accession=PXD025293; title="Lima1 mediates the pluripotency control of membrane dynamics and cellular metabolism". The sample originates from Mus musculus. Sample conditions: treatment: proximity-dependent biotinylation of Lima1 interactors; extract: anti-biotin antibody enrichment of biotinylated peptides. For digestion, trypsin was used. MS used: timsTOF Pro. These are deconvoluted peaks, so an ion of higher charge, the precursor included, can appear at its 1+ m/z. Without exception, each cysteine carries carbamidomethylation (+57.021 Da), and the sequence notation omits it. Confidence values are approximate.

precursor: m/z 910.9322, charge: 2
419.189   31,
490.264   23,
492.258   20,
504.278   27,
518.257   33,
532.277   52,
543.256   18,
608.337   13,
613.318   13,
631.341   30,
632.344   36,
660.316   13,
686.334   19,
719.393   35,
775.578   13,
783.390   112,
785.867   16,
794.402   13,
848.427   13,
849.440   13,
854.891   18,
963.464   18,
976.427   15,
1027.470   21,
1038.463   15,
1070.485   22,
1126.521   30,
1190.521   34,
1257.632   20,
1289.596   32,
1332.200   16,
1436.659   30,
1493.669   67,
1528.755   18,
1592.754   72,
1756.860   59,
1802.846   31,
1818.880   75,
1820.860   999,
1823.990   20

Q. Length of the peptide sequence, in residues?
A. 16 residues in total.

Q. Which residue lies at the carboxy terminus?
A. The residue is arginine (R).

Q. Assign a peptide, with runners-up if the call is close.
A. IDVGFVYDEPGHAVM[Oxidation]R (confidence 0.99)

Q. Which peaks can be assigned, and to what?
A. 419.19 = int(DVGF) | 492.26 = y4 | 504.28 = a5 | 532.28 = b5 | 631.34 = b6 | 686.33 = y6 | 719.39 = y7-CH4SO | 783.39 = y7 | 794.40 = b7 | 963.46 = y9-CH4SO | 1027.47 = y9 | 1038.46 = b9 | 1126.52 = y10-CH4SO | 1190.52 = y10 | 1289.60 = y11 | 1436.66 = y12 | 1493.67 = y13 | 1528.76 = y14-CH4SO | 1592.75 = y14 | 1820.86 = p

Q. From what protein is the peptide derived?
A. Myoferlin (Myof, Q69ZN7), residues 282 to 297.

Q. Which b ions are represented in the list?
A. b5, b6, b7 and b9.

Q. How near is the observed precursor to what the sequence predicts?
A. The m/z should be 910.9354 in theory, so the error is -3.6 ppm.

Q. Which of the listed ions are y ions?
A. y4, y6, y7, y9, y10, y11, y12, y13 and y14.